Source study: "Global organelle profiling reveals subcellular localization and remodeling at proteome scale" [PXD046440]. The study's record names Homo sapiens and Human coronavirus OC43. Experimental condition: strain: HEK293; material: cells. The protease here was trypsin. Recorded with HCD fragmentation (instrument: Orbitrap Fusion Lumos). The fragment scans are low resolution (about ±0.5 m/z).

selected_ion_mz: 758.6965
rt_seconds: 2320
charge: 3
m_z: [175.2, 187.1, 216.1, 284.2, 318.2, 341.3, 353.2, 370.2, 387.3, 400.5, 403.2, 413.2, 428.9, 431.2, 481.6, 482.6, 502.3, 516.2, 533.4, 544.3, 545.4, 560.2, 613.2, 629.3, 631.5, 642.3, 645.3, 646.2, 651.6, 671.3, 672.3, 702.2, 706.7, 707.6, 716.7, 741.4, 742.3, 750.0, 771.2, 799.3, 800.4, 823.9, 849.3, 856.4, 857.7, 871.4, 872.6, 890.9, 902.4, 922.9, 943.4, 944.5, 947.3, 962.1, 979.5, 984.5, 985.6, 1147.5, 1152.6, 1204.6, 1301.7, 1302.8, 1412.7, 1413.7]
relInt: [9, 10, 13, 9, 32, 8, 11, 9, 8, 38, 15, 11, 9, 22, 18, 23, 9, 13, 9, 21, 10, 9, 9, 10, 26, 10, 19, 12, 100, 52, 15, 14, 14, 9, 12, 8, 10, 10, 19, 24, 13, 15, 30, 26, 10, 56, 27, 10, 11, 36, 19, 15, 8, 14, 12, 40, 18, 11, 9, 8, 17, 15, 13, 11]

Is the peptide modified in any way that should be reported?
Yes, modified as follows: oxidation on M5.

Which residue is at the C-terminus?
Arginine, written R.

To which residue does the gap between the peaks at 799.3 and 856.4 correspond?
A residue mass of 57.0, that of glycine (G), matches the observed gap of 57.1.

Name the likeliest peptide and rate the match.
- EGMLM(+15.99)GVKPGEDASGPAEDLVR [near certain, 99%]

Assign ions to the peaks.
ion	m/z
y1+	175.2
y3+	387.3
y4+	502.3
y6+	702.2
y7+	799.3
y7++	400.5
y8+	856.4
y8++	428.9
y9+	943.4
y14+	1412.7
y15++	771.2
y17++	849.3
y18++	922.9
y19++	979.5
b2+	187.1
b3+	318.2
b4+	431.2
y3-NH3+	370.2
b4-H2O+	413.2
b5-H2O+	560.2
a4+	403.2
y7+ M+1	800.4
y14+ M+1	1413.7

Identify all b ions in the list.
b2, b3 and b4.